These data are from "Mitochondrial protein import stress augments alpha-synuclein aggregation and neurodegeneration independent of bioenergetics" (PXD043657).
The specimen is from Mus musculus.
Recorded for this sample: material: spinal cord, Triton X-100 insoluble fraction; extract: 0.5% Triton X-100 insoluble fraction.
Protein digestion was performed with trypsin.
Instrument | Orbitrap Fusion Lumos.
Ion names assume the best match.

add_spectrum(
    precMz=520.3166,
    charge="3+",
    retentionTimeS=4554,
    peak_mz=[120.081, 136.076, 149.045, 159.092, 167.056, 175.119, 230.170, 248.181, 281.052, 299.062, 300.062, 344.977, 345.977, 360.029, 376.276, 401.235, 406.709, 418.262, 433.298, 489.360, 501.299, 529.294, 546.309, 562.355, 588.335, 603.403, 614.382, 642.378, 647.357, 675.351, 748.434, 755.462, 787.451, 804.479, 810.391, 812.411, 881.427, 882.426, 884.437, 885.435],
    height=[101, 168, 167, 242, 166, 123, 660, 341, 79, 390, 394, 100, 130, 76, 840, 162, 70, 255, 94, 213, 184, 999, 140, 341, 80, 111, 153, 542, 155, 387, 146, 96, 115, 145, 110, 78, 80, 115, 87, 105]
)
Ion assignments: 230.170 is tag ion | 376.276 is y1 | 401.235 is b2 | 489.360 is y2 | 501.299 is a3 | 529.294 is b3 | 603.403 is y3 | 614.382 is a4 | 642.378 is b4 | 755.462 is b5 | 787.451 is y5-NH3 | 804.479 is y5
Possible identities:
1. [TMT6plex]-GNQLISNNIK[TMT6plex] (prob. 0.99)
PTMs: a TMT 6/10/11-plex tag on the N-terminus and a TMT 6/10/11-plex tag on K10
Calculated monoisotopic mass: 1557.9244 Da
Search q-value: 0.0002
Observed mass: 1557.928 Da
Order not fixed by the main ion series: G1-N2, S6-N7